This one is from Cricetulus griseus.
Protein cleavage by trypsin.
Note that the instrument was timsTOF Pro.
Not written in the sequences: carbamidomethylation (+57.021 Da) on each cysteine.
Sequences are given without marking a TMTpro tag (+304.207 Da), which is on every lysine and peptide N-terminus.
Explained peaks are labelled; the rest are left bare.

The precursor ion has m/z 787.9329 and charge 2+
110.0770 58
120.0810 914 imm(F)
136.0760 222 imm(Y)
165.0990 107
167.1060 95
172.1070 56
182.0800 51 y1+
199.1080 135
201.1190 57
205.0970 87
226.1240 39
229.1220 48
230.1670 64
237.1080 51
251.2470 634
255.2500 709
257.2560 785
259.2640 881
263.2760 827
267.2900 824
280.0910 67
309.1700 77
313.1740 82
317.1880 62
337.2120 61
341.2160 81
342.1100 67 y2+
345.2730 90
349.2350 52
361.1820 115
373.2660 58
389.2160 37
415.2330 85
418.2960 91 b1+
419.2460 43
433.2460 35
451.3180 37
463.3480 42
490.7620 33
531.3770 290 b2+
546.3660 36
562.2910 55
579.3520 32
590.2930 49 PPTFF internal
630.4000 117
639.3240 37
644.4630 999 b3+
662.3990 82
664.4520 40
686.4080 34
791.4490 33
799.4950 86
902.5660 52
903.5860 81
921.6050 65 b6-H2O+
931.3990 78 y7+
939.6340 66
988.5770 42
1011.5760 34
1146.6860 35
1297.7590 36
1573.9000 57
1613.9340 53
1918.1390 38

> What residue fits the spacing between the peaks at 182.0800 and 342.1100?
The gap is 160.0300, which matches cysteine (C) with carbamidomethylation, residue mass 160.0306.

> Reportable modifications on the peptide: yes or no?
No, there is none to report.

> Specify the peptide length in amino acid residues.
The peptide is 10 residues long.

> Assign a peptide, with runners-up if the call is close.
LLLPPTFFCY, 0.98

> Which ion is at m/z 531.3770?
That's b2+ at m/z 531.3770, in other words the first 2 residues (LL), charge 1+.

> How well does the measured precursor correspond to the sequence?
The calculated m/z equals 787.9342; accordingly, the error equals -1.7 ppm.